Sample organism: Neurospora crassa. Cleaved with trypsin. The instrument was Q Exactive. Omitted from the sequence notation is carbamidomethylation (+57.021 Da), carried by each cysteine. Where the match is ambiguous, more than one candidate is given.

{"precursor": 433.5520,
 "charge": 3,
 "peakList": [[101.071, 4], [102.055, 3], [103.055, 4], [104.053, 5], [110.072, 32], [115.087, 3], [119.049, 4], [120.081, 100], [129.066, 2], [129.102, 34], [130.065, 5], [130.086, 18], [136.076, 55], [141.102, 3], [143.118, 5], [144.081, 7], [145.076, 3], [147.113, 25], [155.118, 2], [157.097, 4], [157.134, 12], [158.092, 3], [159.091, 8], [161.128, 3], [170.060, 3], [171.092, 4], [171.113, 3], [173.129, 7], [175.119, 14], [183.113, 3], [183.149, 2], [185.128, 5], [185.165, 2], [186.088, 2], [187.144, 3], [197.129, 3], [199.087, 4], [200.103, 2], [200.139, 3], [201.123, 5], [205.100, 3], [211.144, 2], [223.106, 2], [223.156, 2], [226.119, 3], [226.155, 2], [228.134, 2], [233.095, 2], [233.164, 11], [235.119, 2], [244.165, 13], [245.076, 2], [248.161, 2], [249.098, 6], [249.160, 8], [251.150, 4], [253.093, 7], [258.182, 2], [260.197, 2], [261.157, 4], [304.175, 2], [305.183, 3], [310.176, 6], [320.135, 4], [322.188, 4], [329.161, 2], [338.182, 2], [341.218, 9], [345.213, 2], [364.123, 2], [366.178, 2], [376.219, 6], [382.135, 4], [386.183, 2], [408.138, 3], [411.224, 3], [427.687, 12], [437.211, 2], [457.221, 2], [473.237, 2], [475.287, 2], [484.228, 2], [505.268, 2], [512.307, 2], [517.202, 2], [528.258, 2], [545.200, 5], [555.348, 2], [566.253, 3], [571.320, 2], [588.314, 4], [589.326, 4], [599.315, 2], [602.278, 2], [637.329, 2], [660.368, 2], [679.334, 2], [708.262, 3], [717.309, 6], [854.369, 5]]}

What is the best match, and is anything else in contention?
FLALHDEYYK
How sure: almost certain, 99%
Lower-ranked matches: none

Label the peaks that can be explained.
102.055 Imm-E, 110.072 Imm-H, 120.081 Imm-F, 129.102 y1-H2O, 130.086 y1-NH3, 136.076 Imm-Y, 147.113 y1, 157.134 LA-CO internal, 185.128 LA internal, 223.156 LH-CO internal, 233.164 a2, 245.076 DE internal, 251.150 LH internal, 253.093 HD internal, 261.157 b2, 310.176 y2, 322.188 ALH internal, 364.123 HDE-H2O internal, 366.178 LHD internal, 382.135 HDE internal, 408.138 DEY internal, 427.687 y6++, 437.211 ALHD internal, 473.237 y3, 484.228 y7++, 545.200 HDEY internal, 602.278 y4, 717.309 y5, 854.369 y6

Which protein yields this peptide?
Eukaryotic translation initiation factor 3 subunit C (nip-1, Q7SBD4), residues 515 to 524.

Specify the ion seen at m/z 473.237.
The peak at m/z 473.237 is the ion y3, which here means the last 3 residues (YYK), charge 1+.

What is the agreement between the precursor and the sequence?
m/z (calc) = 433.5520; error = -0.1 ppm.

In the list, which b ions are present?
b2.